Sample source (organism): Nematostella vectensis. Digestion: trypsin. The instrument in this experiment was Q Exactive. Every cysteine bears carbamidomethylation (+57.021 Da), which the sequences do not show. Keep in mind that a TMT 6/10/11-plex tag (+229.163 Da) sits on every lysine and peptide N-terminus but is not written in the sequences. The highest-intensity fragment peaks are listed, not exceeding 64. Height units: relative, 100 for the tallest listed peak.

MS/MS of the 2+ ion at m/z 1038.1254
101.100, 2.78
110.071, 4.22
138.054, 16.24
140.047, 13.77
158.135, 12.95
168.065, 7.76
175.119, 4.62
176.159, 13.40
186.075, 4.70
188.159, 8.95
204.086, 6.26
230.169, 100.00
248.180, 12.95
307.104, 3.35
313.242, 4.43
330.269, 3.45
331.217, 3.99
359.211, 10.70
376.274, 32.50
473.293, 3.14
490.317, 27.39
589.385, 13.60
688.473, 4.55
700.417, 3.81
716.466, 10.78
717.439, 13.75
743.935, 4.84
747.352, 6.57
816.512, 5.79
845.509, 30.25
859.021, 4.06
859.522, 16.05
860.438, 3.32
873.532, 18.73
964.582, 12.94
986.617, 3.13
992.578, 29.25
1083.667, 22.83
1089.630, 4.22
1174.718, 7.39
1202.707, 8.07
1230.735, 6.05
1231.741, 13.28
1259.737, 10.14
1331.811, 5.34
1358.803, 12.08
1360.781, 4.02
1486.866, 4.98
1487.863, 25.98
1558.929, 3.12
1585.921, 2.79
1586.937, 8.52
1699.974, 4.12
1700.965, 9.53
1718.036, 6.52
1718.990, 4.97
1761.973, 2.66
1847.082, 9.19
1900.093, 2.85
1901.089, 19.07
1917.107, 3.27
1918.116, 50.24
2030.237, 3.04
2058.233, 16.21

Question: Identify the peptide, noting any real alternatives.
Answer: EKEFPIGVQVNK (very strong, 99%)

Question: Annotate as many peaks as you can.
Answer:
230.169,intact tag
376.274,y1
845.509,b3
992.578,b4
490.317,y2
1083.667,y8
873.532,y6
717.439,y4
589.385,y3
1231.741,a7
964.582,a4
1358.803,b8
716.466,b2
359.211,b1
1259.737,b7
1202.707,b6
1174.718,a6
1230.735,y9
816.512,y5
1486.866,b9
743.935,b9++
688.473,a2
1089.630,b5
1699.974,b11
859.021,y11++
331.217,a1
700.417,y4-NH3
473.293,y2-NH3
986.617,y7
1585.921,b10

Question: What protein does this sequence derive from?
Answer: Uncharacterized protein (NEMVEDRAFT_v1g238064, A7RGF1), residues 323 to 334.

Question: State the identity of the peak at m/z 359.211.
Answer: Identity of m/z 359.211: b1 - the first residue (E), charge 1+.

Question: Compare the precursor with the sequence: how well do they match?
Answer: Computed m/z 1038.1270, giving -1.6 ppm error.